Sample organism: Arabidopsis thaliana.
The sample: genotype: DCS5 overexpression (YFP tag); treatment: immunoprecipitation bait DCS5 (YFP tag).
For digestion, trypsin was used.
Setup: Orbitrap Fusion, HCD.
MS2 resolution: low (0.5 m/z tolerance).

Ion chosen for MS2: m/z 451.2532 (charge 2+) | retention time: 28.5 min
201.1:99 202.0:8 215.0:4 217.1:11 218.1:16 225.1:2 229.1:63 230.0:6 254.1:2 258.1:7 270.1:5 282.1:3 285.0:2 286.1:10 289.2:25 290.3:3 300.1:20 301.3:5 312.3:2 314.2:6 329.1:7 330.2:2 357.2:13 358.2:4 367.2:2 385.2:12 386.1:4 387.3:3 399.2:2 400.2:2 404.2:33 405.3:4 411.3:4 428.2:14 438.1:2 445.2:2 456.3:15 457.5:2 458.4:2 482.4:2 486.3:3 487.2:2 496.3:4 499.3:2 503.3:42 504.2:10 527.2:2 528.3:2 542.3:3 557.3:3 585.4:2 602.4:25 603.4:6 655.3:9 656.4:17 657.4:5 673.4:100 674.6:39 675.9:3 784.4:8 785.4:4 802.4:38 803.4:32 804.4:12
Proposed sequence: VEAVVDAAK
How sure: secure, 99%
Share of listed intensity explained: 70%
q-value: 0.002
Precursor neutral mass: 900.492 Da
Specificity: one end was not made by the enzyme
Order taken from the database: A8-K9
Matched peaks:
y7: 673.4
a2: 201.1
b2: 229.1
y5: 503.3
y7 iso1: 674.6
y8: 802.4
y4: 404.2
y3: 289.2
y6: 602.4
b3: 300.1
y7-NH3 or a7: 656.4
y2: 218.1
y5 iso1: 504.2
y7-H2O: 655.3
y8-H2O: 784.4
y6 iso1: 603.4
y4 iso1: 405.3
y5-NH3: 486.3
b3-H2O: 282.1
b4: 399.2